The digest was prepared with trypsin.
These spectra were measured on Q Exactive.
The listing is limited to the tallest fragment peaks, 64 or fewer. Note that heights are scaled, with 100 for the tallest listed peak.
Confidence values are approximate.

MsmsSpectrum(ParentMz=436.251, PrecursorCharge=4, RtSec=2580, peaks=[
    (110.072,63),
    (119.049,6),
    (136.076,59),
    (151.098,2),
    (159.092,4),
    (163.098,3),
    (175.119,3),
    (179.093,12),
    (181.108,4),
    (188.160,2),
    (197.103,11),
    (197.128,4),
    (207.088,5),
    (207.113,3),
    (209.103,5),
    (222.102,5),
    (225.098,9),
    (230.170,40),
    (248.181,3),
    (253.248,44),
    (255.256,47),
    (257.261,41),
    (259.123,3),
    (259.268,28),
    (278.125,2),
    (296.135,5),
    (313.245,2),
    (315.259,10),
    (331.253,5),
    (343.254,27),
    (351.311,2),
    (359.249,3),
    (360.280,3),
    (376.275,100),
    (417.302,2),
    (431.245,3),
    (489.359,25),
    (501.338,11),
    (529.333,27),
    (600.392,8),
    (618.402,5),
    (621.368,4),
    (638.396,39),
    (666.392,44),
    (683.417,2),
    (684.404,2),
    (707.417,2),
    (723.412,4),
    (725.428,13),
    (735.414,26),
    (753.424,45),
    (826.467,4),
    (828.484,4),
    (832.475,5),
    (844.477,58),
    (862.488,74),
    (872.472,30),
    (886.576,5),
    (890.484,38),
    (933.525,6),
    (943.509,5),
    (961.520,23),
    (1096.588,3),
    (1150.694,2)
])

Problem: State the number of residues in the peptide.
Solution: Residues: 10.

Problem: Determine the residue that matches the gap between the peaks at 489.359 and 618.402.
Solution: A residue mass of 129.043, that of glutamate (E), matches the observed gap of 129.043.

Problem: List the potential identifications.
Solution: [+229.1629]-LWHSHAYEIK[+229.1629]
Conf.: secure

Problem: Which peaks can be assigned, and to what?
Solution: Imm-H at 110.072 | Imm-Y at 136.076 | Imm-W at 159.092 | internal-HA-CO at 181.108 | internal-HS-CO at 197.103 | internal-HS-H2O at 207.088 | internal-HA at 209.103 | internal-HS at 225.098 | intact tag at 230.170 | internal-SHA-H2O at 278.125 | internal-SHA at 296.135 | a1 at 315.259 | b1 at 343.254 | y1-NH3 at 359.249 | y1 at 376.275 | y2 at 489.359 | a2 at 501.338 | b2 at 529.333 | y3-H2O at 600.392 | y3 at 618.402 | a3 at 638.396 | b3 at 666.392 | a4 at 725.428 | b4-H2O at 735.414 | b4 at 753.424 | a5 at 862.488 | b5-H2O at 872.472 | b5 at 890.484 | a6 at 933.525 | b6-H2O at 943.509 | b6 at 961.520

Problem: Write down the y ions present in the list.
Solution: y1, y2 and y3.

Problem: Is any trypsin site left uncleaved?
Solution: It has none.